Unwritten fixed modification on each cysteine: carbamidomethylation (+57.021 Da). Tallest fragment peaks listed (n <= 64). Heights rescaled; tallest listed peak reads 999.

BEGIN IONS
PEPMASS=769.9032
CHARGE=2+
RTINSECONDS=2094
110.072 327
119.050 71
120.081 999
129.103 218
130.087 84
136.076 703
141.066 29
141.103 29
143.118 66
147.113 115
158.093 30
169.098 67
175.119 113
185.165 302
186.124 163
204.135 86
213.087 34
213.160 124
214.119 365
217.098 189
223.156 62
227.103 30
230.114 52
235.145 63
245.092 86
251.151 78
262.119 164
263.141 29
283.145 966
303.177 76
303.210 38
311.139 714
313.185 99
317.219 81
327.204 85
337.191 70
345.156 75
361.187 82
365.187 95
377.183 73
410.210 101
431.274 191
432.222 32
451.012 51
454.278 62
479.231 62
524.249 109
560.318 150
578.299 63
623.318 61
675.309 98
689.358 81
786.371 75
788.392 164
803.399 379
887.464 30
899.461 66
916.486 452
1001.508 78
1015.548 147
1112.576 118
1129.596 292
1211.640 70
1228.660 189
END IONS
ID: FYVNVLNEEQRK 0.99
Modifications: none; Molecular formula: C69H107N19O21; Theoretical neutral mass: 1537.7889 Da; Mass error: +1.9 ppm; Cleavages seen: 10 of 11; Source protein: Catalase (CAT, P04040); Position in protein: 446-457; Species: Homo sapiens; Neutral mass: 1537.792 Da; Residues whose order the peaks leave open: F1-Y2
What each peak is:
ion	m/z
immonium F	120.081
y1-H2O	129.103
y1-NH3	130.087
immonium Y	136.076
y1	147.113
int. VL-CO	185.165
int. VN-CO	186.124
int. VL	213.160
int. VN	214.119
int. YV-CO	235.145
int. YV	263.141
a2	283.145
y2	303.210
b2	311.139
int. VNV	313.185
int. NVL	327.204
int. YVN	377.183
b3	410.210
y3	431.274
b4	524.249
y4	560.318
b5	623.318
y5	689.358
y6-NH3	786.371
y6	803.399
y7-NH3	899.461
y7	916.486
y8	1015.548
y9-NH3	1112.576
y9	1129.596
y10-NH3	1211.640
y10	1228.660

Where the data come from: Sample origin: Homo sapiens. Ion dissociation was performed by HCD.